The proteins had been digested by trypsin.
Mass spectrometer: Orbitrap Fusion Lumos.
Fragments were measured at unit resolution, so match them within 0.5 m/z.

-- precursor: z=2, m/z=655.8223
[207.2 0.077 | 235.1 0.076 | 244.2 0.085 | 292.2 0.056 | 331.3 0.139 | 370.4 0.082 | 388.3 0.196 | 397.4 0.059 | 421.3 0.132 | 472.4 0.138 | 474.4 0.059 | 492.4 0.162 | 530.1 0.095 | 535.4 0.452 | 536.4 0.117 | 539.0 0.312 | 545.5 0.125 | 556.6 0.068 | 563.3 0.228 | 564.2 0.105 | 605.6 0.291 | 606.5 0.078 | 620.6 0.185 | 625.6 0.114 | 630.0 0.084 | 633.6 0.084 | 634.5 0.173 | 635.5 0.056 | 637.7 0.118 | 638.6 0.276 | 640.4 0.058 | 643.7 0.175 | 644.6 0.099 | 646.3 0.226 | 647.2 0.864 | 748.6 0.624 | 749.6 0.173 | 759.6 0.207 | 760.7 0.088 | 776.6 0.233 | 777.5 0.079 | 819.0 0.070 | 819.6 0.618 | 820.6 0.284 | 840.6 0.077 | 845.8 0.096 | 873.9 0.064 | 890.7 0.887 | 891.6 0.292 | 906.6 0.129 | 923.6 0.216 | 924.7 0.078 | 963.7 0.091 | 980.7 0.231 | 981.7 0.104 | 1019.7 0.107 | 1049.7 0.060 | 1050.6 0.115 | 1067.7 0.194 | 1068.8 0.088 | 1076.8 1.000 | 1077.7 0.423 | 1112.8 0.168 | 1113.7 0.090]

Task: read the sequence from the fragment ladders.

Neutral precursor mass: 1309.630 Da, from m/z 655.8223 at charge 2+.

y series from the C-terminal end, starting value H2O + H+ (19.018):
y2 244.2: +225.2 = a gap that fits K/Q + P (order open)
y3 331.3: +87.1 = S
y4 388.3: +57.0 = G
y5 535.4: +147.1 = F
y6 634.5: +99.1 = V
y7 748.6: +114.1 = N
y8 819.6: +71.0 = A
y9 890.7: +71.1 = A
y10 1019.7: +129.0 = E
y11 1076.8: +57.1 = G
MH+ exceeds the last y ion by 233.8, corresponding to a gap, not read here

b series, read from the N-terminus, starting from a proton (1.007):
b ion 292.2: +291.2 = a gap that fits K/Q + Y (order open)
b ion 421.3: +129.1 = E
b ion 492.4: +71.1 = A
b ion 563.3: +70.9 = A
b ion 776.6: +213.3 = a gap that fits G + R, or N + V (order open)
b ion 923.6: +147.0 = F
b ion 980.7: +57.1 = G
b ion 1067.7: +87.0 = S
Mass difference, last b ion to MH+ minus H2O: 224.9 = a gap that fits K/Q + P (order open)

What the steps support is [gap 233.8]GEAANVFGS[gap 225.2]; they leave the rest open.

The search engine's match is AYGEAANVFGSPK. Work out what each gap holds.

AY weighs 234.100, for the gap of 233.8.
PK weighs 225.148, for the gap of 225.2.
Total: 1309.630 Da calculated, 1309.630 Da from the precursor.

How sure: very strong
Annotation: 207.2 a2, 244.2 y2, 292.2 b3, 331.3 y3, 370.4 y4-H2O, 388.3 y4, 421.3 b4, 474.4 b5-H2O, 492.4 b5, 535.4 y5, 536.4 y5 13C, 539.0 y11++, 563.3 b6, 564.2 b6 13C, 620.6 y12++, 634.5 y6, 635.5 y6 13C, 647.2 prec-H2O++, 748.6 y7, 749.6 y7 13C, 759.6 b8-NH3, 760.7 b8-NH3 13C, 776.6 b8, 777.5 b8 13C, 819.6 y8, 820.6 y8 13C, 890.7 y9, 891.6 y9 13C, 906.6 b9-NH3, 923.6 b9, 924.7 b9 13C, 963.7 b10-NH3, 980.7 b10, 981.7 b10 13C, 1019.7 y10, 1049.7 b11-H2O, 1050.6 b11-NH3, 1067.7 b11, 1068.8 b11 13C, 1076.8 y11, 1077.7 y11 13C